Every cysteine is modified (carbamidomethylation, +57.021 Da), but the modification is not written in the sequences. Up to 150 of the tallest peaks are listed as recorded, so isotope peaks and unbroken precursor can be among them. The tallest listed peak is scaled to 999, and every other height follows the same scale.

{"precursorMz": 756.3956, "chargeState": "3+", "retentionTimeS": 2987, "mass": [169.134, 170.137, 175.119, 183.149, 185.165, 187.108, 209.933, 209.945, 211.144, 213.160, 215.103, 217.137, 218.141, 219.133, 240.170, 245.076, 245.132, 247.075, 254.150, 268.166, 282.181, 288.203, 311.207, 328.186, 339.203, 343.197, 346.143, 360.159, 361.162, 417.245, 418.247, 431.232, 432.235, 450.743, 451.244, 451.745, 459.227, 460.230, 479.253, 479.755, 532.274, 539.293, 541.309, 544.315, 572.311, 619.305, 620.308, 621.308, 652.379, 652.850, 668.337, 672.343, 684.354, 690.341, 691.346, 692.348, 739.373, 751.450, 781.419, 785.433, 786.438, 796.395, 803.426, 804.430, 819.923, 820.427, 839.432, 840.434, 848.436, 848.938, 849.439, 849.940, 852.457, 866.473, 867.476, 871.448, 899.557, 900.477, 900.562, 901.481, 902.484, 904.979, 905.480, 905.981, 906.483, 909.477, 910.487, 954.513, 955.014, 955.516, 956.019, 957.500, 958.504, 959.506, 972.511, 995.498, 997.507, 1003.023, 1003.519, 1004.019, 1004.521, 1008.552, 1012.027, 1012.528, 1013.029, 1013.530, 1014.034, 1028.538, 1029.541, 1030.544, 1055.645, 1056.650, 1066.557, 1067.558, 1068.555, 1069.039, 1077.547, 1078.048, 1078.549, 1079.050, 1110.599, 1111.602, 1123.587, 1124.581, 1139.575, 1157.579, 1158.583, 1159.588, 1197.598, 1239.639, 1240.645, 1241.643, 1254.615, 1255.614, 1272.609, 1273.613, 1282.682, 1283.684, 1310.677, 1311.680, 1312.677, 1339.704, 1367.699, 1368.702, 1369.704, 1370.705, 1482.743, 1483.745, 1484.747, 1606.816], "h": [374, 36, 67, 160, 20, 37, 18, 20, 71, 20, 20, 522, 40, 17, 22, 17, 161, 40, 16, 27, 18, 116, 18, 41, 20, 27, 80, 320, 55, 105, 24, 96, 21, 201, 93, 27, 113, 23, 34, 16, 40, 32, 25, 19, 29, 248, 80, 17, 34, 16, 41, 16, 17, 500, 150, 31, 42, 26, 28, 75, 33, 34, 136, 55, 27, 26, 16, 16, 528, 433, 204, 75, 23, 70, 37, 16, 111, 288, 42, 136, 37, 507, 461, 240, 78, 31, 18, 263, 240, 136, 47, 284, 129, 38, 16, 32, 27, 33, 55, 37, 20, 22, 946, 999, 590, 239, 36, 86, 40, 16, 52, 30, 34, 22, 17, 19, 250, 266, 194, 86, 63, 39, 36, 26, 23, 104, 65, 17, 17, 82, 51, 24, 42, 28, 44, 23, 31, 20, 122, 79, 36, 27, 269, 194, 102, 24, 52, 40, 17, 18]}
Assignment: IMDVLGRPIDEAGPIASDELR (99%)
Modifications: none
Molecular formula: C97H163N27O33S
Monoisotopic mass: 2266.1627 Da
Precursor mass error: +1.0 ppm
Backbone bonds with an ion: 19 of 20
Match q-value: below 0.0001
Protein's organism: Cupriavidus necator
Order not fixed by the main ion series: P8-I9
Peaks accounted for:
175.119,y1
183.149,int. PI-28
185.165,int. VL-28
187.108,int. DV-28
211.144,int. PI
213.160,int. VL
215.103,int. DV
217.137,a2
218.141,a2 13C
245.076,int. DE
245.132,b2
247.075,int. MD
268.166,int. GPI
282.181,int. PIA
288.203,y2
328.186,int. DVL
339.203,int. AGPI
346.143,int. MDV
360.159,b3
361.162,b3 13C
417.245,y3
418.247,y3 13C
431.232,a4
432.235,a4 13C
450.743,y8^2+
451.244,y8^2+ 13C
451.745,y8^2+ 13C2
459.227,b4
460.230,b4 13C
479.253,y9^2+
479.755,y9^2+ 13C
532.274,y4
544.315,a5
572.311,b5
619.305,y5
620.308,y5 13C
621.308,y5 13C2
684.354,b13^2+
690.341,y6
691.346,y6 13C
692.348,y6 13C2
785.433,b7
786.438,b7 13C
803.426,y7
804.430,y7 13C
819.923,y15^2+
820.427,y15^2+ 13C
839.432,y16-18^2+
848.436,y16^2+
848.938,y16^2+ 13C
849.439,y16^2+ 13C2
849.940,y16^2+ 13C3
900.477,y8
901.481,y8 13C
902.484,y8 13C2
904.979,y17^2+
905.480,y17^2+ 13C
905.981,y17^2+ 13C2
906.483,y17^2+ 13C3
954.513,y18^2+
955.014,y18^2+ 13C
955.516,y18^2+ 13C2
956.019,y18^2+ 13C3
957.500,y9
958.504,y9 13C
959.506,y9 13C2
1003.023,y19-18^2+
1003.519,y19-17^2+
1004.019,y19-17^2+ 13C
1004.521,y19-17^2+ 13C2
1012.027,y19^2+
1012.528,y19^2+ 13C
1013.029,y19^2+ 13C2
1013.530,y19^2+ 13C3
1028.538,y10
1029.541,y10 13C
1030.544,y10 13C2
1069.039,y20-17^2+
1077.547,y20^2+
1078.048,y20^2+ 13C
1078.549,y20^2+ 13C2
1079.050,y20^2+ 13C3
1110.599,b10
1111.602,b10 13C
1139.575,y11-18
1157.579,y11
1158.583,y11 13C
1159.588,y11 13C2
1239.639,b11
1240.645,b11 13C
1241.643,b11 13C2
1272.609,y12
1273.613,y12 13C
1282.682,a12
1283.684,a12 13C
1310.677,b12
1311.680,b12 13C
1312.677,b12 13C2
1339.704,a13
1367.699,b13
1368.702,b13 13C
1369.704,b13 13C2
1370.705,b13 13C3
1482.743,y14
1483.745,y14 13C
1484.747,y14 13C2

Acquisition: Taxonomy: Cupriavidus necator H16. Sample details: strain: H16 (DSM 428); genome: GCA_000009285.2; material: whole cells; setting: chemostat steady state; medium: minimal medium, ammonium limitation (fructose carbon source); dilution rate: 0.25 per hour. Cleavage enzyme: trypsin. MS instrument: Q Exactive HF | fragmentation: HCD.